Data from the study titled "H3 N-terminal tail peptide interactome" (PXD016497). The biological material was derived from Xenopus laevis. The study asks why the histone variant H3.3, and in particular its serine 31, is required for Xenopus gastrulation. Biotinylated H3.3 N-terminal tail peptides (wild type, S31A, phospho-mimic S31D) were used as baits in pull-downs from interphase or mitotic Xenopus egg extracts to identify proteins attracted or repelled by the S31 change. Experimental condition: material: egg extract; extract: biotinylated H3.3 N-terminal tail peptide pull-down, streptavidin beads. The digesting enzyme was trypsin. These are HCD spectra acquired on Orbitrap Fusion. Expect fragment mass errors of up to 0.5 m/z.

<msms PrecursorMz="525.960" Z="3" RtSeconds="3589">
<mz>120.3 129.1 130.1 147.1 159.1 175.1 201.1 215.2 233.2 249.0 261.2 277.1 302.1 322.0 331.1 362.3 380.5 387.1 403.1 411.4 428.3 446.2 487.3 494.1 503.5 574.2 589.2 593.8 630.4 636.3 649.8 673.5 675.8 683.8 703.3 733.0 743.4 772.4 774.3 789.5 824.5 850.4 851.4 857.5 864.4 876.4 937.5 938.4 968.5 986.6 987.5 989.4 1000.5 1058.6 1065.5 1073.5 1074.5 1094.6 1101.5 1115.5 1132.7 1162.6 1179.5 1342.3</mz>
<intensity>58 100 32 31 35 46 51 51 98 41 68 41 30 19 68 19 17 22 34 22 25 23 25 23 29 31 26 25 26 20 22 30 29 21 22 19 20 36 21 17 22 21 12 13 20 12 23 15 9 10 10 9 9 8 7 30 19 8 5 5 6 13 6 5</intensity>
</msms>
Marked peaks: 147.1 [y1 +K], 331.1 [y3 +PS], 446.2 [y4 +D], 574.2 [y5 +K], 673.5 [y6 +V], 772.4 [y7 +V], 387.1 [y7 2+], 986.6 [y9 +DV], 494.1 [y9 2+], 1073.5 [y10 +S], 593.8 [y11 2+ +I], 261.2 [b2 +LF], 503.5 [b4 +EI], 403.1 [b7 2+ +SDV], 129.1 [y1-H2O], 233.2 [a2], 362.3 [a3], 120.3 [imm(F)], 1074.5 [y10 13C]
Best candidate: LFEISDVVVKDPSK
Estimated confidence: 99%
Modified residues: none
Elemental formula: C72H118N16O23
Theoretical neutral mass: 1574.8556 Da
Bonds covered: 10 of 13
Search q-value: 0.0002
Measured neutral mass: 1574.858 Da
Stretches of unproven order: L1-F2, D6-V7, P12-S13